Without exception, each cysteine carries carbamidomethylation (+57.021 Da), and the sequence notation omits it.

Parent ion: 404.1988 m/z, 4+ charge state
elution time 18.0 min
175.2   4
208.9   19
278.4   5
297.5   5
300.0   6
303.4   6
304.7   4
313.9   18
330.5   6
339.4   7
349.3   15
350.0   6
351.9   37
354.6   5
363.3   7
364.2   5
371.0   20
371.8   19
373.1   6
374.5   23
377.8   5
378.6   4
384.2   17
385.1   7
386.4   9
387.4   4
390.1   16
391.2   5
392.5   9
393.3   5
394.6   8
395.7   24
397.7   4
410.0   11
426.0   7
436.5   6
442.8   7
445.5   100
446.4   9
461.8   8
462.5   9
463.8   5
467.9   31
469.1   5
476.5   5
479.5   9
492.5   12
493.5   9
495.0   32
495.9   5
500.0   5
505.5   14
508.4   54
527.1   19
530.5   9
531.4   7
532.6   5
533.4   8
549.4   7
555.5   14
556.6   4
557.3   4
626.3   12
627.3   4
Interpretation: CQHEAVAASEDIKR (0.99)
Mods: only the fixed ones; Monoisotopic mass: 1612.7628 Da; Mass error: +2.1 ppm; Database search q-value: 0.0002; From protein: FERM domain-containing protein (A0A8W8HWX9); Neutral mass: 1612.766 Da; Order taken from the database: C1-E4, A8-D11, I12-K13
Peak identities: y1 = 175.2; y3^2 = 208.9; b5^2 = 313.9; y7^2 = 410.0; y8^2 = 445.5; y9^2 = 495.0; y10^2 = 530.5; b10-18^2 = 533.4; b5 = 626.3; b5 iso1 = 627.3

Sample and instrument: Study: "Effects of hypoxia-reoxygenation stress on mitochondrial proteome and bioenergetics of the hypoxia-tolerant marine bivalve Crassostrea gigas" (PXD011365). This one is from Magallana gigas. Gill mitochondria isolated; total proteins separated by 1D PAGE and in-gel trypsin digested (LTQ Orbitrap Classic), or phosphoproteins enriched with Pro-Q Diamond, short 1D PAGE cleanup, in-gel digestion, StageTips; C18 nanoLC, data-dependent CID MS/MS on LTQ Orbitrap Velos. The sample: material: gill mitochondria; extract: phosphoprotein-enriched mitochondrial proteins. Digestion protease: trypsin. The data were collected using CID fragmentation. Low-resolution MS/MS; allow 0.5 m/z on fragment masses.